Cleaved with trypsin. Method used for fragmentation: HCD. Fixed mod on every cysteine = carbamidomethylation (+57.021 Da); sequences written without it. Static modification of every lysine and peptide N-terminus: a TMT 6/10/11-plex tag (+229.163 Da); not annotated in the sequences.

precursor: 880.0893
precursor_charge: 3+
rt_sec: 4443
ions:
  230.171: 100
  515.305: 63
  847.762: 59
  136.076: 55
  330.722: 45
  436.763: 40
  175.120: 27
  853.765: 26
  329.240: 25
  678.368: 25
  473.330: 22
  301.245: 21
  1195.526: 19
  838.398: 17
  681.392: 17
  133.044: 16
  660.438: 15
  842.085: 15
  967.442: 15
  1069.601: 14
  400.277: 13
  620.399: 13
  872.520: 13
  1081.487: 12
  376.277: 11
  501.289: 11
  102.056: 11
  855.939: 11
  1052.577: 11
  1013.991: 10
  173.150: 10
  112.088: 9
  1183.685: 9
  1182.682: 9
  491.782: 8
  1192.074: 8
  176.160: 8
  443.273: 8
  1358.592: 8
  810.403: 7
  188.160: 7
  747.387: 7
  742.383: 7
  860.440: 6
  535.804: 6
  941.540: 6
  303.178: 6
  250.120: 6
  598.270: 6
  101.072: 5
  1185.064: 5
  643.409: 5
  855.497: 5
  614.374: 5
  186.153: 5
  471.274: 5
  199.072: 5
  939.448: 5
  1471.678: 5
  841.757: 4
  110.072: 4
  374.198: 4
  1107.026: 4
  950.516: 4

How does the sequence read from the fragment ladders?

Precursor m/z = 880.0893, charge = 3+, neutral mass = 2637.246 Da.

The y series is read from the C-terminus and starts from water plus a proton (19.018):
y1 175.120: +156.102 = R
y2 303.178: +128.058 = Q
y3 660.438: +357.260 = K(+229.16)
y5 872.520: +212.082 = a gap, perhaps D + P
Mass difference, last y ion to MH+: 1765.73 = an unread stretch

From a start of one proton (1.007), the b ions read from the N-terminal end:
b1 329.240: +328.233 = V with the terminal +229.16
b2 400.277: +71.037 = A
b3 515.305: +115.028 = D
b4 678.368: +163.063 = Y
b5 838.398: +160.030 = C(+57.02)
b6 967.442: +129.044 = E
b7 1081.487: +114.045 = N
b8 1195.526: +114.039 = N
b9 1358.592: +163.066 = Y
b10 1471.678: +113.086 = L/I

The complement of y 872.520 lies 295.06 from b 1471.678: an unread stretch

That gives VADYCENNYL<295.06><212.082>KQR; these steps do not settle the rest. Mass does not tell L from I, so L stands for either.

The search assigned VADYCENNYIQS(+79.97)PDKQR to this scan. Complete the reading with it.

295.06: QS(+79.97), 295.057 by calculation
212.082: PD, 212.080 by calculation
Whole peptide: calculated 2637.230 Da, measured 2637.246.

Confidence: very high
Ions assigned: [(230.17, "cleaved tag"), (515.31, "b3"), (136.08, "imm Y"), (330.72, "y3(2+)"), (436.76, "y5(2+)"), (175.12, "y1"), (329.24, "b1"), (678.37, "b4"), (301.25, "a1"), (1195.53, "b8"), (838.40, "b5"), (133.04, "imm C(cam)"), (660.44, "y3"), (967.44, "b6"), (1069.60, "y7-H3PO4"), (400.28, "b2"), (872.52, "y5"), (1081.49, "b7"), (102.06, "imm E"), (112.09, "imm R-NH3"), (1183.69, "y8-H3PO4+i"), (1182.68, "y8-H3PO4"), (1358.59, "b9"), (810.40, "a5"), (941.54, "y6-H3PO4"), (303.18, "y2"), (101.07, "imm Q"), (643.41, "y3-NH3"), (855.50, "y5-NH3"), (471.27, "y6-H3PO4(2+)"), (939.45, "a6"), (1471.68, "b10")]